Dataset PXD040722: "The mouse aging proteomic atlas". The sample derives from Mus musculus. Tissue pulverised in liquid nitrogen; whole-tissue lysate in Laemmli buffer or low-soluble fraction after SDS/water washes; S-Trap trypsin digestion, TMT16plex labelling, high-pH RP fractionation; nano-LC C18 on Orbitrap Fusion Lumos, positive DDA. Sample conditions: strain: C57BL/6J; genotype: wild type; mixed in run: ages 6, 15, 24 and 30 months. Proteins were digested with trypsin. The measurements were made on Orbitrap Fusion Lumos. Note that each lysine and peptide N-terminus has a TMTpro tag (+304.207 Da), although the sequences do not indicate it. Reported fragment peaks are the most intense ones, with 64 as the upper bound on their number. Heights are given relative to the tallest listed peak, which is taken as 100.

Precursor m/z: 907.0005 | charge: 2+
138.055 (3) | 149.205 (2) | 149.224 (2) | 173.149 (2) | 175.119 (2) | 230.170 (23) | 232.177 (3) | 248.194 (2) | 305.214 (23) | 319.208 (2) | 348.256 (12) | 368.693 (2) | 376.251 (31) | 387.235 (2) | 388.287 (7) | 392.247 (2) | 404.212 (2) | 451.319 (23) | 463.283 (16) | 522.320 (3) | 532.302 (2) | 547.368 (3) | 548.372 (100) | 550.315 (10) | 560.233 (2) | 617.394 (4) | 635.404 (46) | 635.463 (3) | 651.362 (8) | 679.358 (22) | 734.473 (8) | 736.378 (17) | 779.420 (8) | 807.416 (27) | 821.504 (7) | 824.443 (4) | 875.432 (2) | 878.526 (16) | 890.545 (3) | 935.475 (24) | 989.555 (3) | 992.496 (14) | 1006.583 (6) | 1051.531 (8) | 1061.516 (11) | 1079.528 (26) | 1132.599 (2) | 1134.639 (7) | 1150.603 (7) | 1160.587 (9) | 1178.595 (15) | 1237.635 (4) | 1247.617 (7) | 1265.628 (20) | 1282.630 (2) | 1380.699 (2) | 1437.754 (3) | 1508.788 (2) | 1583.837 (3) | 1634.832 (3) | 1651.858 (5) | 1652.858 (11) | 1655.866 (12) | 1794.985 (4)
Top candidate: ASSEGAQGSVSPK [99%]
Modified residues: only the fixed ones
Molecular formula: C64[13C]14H131N17[15N]4O27
Explained intensity: 82%
Bonds covered: 12 of 12
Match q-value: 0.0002
Residues the ladder does not order: none
Peaks accounted for: 451.319 y1 | 548.372 y2 | 635.404 y3 | 734.473 y4 | 821.504 y5 | 878.526 y6 | 1006.583 y7 | 1134.639 y9 | 1437.754 y12 | 376.251 b1 | 463.283 b2 | 550.315 b3 | 679.358 b4 | 736.378 b5 | 807.416 b6 | 935.475 b7 | 992.496 b8 | 1079.528 b9 | 1178.595 b10 | 1265.628 b11 | 617.394 y3-H2O | 989.555 y7-NH3 | 532.302 b3-H2O | 1061.516 b9-H2O | 1160.587 b10-H2O | 1247.617 b11-H2O | 348.256 a1 | 522.320 a3 | 651.362 a4 | 779.420 a6 | 1051.531 a9 | 1150.603 a10 | 1237.635 a11 | 305.214 intact tag